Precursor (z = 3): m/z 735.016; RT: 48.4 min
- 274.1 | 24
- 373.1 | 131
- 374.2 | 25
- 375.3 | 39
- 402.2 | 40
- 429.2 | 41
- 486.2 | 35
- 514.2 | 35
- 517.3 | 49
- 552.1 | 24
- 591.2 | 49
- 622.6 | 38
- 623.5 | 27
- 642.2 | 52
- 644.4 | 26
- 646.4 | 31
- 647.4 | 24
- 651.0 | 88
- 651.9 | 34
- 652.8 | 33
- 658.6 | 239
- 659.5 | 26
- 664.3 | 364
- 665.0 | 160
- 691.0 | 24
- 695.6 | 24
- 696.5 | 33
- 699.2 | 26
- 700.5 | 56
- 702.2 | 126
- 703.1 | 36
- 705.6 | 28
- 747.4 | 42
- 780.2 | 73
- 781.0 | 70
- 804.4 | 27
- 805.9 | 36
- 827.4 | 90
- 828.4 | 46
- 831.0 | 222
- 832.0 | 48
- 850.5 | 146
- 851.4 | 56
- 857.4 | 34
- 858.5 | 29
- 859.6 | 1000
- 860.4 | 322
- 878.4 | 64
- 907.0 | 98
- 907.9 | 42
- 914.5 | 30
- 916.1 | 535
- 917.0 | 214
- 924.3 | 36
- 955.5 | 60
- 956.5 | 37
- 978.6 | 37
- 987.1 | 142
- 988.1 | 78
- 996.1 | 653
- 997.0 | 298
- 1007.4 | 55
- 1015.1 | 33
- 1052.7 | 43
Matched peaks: 859.6 -> y_15^2, 996.1 -> y_17^2, 916.1 -> y_16^2, 664.3 -> y_17^3, 658.6 -> y_17-H2O^3 or y_17-NH3^3, 831.0 -> y_14^2, 850.5 -> y_15-H2O^2, 987.1 -> y_17-H2O^2, 373.1 -> b_3, 702.2 -> y_18^3, 907.0 -> y_16-H2O^2, 651.0 -> y_11^2, 878.4 -> y_7, 700.5 -> y_12^2, 1007.4 -> y_8, 517.3 -> y_4, 747.4 -> y_6, 402.2 -> y_3, 486.2 -> b_4, 1015.1 -> b_18^2, 646.4 -> y_5, 804.4 -> b_7, 644.4 -> b_6, 274.1 -> y_2
Peptide call: VLC[Carbamidomethyl]LGTC[Carbamidomethyl]VGHVEMTEDQVR - 0.99
Elemental formula: C90H151N27O31S3 | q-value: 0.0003 | Observed mass: 2202.026 Da | Order taken from the database: G9-V11

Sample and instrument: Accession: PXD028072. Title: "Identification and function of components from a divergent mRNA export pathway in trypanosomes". The sample under study is from Trypanosoma cruzi Dm28c. Sample details: strain: Dm28c; treatment: pull-down bait TcSub2. Digestion was done with trypsin. Which instrument? LTQ Orbitrap XL ETD. Fragment masses are of low resolution, good to about 0.5 m/z.